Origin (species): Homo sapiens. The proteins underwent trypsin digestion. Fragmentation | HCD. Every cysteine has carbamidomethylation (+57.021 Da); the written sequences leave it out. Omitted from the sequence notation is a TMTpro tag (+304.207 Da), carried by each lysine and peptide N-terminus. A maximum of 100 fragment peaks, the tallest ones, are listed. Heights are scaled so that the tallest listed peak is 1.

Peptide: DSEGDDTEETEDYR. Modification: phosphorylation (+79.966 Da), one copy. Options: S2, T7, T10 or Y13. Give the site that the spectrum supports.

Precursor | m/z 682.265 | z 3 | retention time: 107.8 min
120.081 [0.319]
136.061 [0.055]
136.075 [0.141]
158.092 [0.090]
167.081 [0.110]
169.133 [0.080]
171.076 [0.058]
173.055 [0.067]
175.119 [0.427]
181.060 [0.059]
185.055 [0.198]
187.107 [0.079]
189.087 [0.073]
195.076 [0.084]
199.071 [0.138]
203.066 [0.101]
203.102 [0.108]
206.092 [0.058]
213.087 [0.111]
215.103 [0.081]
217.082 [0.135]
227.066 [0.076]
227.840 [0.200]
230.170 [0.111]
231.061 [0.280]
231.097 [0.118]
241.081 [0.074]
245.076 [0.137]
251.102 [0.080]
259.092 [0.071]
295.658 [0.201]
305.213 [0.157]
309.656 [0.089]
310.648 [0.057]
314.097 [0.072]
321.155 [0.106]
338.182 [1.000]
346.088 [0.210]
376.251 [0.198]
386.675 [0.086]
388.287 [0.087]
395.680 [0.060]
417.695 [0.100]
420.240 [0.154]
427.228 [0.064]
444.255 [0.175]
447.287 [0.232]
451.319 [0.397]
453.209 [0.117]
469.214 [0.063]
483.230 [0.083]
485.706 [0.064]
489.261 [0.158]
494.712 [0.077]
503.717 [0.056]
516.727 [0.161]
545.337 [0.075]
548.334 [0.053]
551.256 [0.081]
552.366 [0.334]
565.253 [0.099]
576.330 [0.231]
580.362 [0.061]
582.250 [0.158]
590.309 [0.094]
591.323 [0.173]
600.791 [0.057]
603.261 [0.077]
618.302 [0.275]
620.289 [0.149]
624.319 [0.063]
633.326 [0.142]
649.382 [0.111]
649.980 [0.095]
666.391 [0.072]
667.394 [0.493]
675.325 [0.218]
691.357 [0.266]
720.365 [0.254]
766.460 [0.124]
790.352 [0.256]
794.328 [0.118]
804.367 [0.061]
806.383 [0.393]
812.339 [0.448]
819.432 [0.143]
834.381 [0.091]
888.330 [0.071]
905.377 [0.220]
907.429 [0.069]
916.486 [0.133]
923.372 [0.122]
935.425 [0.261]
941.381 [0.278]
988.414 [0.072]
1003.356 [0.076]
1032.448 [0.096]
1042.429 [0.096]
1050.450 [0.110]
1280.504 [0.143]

S2 is the modified position, so the peptide reads DS(ph)EGDDTEETEDYR. For b5 at 888.330, b6 at 1003.356 and y8 at 1042.429, S2 gives a match and placement on T7 gives none. Putting the modification on S2 matches y6 at 812.339, y7 at 941.381 and y8 at 1042.429; putting it on T10 does not. The signal assigned to y2 at 338.182, y6 at 812.339 and y7 at 941.381 is compatible with S2 and not with Y13.

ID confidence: 99%
Ion assignments: 338.182 y2 | 812.339 y6 | 175.119 y1 | 941.381 y7 | 618.302 b3-H3PO4 | 790.352 b5-H3PO4 | 905.377 b6-H3PO4 | 675.325 b4-H3PO4 | 489.261 b2-H3PO4 | 582.250 y4 | 305.213 whole tag | 420.240 b1 | 136.075 Y immonium | 923.372 y7-H2O | 794.328 y6-H2O | 453.209 y3 | 321.155 y2-NH3 | 1042.429 y8 | 158.092 y1-NH3 | 1003.356 b6 | 888.330 b5